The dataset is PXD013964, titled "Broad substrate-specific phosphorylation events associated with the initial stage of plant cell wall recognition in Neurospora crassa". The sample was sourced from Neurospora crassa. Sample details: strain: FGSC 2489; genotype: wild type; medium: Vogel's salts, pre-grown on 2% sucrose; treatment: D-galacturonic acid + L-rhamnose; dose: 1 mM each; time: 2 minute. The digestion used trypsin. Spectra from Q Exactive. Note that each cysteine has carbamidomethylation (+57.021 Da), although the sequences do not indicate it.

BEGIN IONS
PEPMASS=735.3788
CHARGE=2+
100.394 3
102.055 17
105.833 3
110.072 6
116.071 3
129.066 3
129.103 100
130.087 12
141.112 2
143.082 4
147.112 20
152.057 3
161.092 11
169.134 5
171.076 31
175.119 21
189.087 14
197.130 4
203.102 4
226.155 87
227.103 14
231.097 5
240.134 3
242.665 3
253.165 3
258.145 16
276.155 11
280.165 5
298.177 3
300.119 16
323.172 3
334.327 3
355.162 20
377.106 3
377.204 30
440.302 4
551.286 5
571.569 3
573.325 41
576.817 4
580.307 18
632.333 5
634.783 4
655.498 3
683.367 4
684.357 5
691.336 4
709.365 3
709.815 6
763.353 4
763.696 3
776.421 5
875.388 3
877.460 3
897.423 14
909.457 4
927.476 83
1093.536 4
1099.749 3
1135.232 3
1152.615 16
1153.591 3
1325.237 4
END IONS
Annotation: 147.11 = y1 +K, 276.16 = y2 +E, 377.20 = y3 +T, 573.33 = y5 +PV, 927.48 = y8 +PEQ, 1152.62 = y10 +PK, 576.82 = y10^2, 189.09 = b2 +ST, 897.42 = b8, 1093.54 = b10 +PV, 129.10 = y1-18, 130.09 = y1-17, 258.15 = y2-18, 683.37 = y6-18, 684.36 = y6-17, 909.46 = y8-18, 632.33 = y11-18^2, 171.08 = b2-18, 300.12 = b3-18, 161.09 = a2, 169.13 = int. PV-28, 197.13 = int. PV, 203.10 = int. TE-28, 226.16 = int. PK, 227.10 = int. EP, 231.10 = int. TE, 280.17 = int. PVT-18, 298.18 = int. PVT, 355.16 = int. PEQ, 580.31 = int. PKPEQ, 102.06 = Imm-E
ID: STEPKPEQPVTEK, 99%
Formula: C63H104N16O24 | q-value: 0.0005 | Protein match: Putative 26S proteasome complex subunit sem-1 (sem-1, Q7SA04) | Taxon: Neurospora crassa | Observed mass: 1468.743 Da | Residues whose order the peaks leave open: S1-T2, P4-K5, P6-Q8, P9-V10